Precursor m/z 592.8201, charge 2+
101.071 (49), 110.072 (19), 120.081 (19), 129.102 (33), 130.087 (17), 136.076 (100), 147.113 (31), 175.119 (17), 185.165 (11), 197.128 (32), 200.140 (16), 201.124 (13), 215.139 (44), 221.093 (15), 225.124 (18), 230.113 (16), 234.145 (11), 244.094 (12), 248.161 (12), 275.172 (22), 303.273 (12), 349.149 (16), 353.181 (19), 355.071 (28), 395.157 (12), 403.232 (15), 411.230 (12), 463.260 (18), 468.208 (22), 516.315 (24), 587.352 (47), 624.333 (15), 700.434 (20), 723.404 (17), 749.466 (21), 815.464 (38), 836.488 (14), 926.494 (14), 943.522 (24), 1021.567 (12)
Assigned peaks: 147.11 = y1 +K, 248.16 = y2 +T, 624.33 = y5 +NVY, 723.40 = y6 +V, 836.49 = y7 +L, 1021.57 = y9 +GQ, 221.09 = b2 +YG, 349.15 = b3 +Q, 129.10 = y1-H2O, 130.09 = y1-NH3, 101.07 = imm(Q), 136.08 = imm(Y)
Candidates, best first:
1) YGQLVNVYTK (0.99)
Calculated monoisotopic mass: 1183.6237 Da
Mass error: +1.6 ppm
Intensity explained: 36%
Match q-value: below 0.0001
Protein: Huntingtin-interacting protein 1-related protein (HIP1R, O75146)
Taxon: Homo sapiens
Neutral mass: 1183.626 Da
Apparently also in the isolation window: ELQDLALQGAK/2 at m/z 593.33, with 275.17 = y3, 403.23 = y4, 516.32 = y5, 587.35 = y6, 700.43 = y7, 815.46 = y8, 943.52 = y9

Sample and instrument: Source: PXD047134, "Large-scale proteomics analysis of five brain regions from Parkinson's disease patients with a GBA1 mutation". Organism(s): Homo sapiens. Conditions of this sample: material: brain tissue; clinical group: control. The peptides come from proteins digested with trypsin. Spectra from Q Exactive HF, fragmentation method HCD.